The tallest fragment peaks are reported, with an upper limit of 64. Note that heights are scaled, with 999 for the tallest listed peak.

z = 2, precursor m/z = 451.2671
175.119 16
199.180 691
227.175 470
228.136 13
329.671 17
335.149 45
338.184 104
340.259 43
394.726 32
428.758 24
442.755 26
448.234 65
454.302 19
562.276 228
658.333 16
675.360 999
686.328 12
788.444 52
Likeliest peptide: LILNLC[Carbamidomethyl]R [99%]
Formula: C39H72N12O10S
Calculated mass: 900.5215 Da
Error: -2.1 ppm
Explained intensity: 99%
Precursor neutral mass: 900.520 Da
Ions assigned:
  175.119 y1
  335.149 y2
  448.234 y3
  562.276 y4
  675.360 y5
  338.184 y5^2
  788.444 y6
  394.726 y6^2
  227.175 b2
  340.259 b3
  454.302 b4
  658.333 y5-NH3
  329.671 y5-NH3^2
  199.180 a2
  442.755 p-NH3^2
  228.136 internal LN

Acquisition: Sample details: run type: standard. The experiment used HCD for fragmentation. Material: synthetic peptides.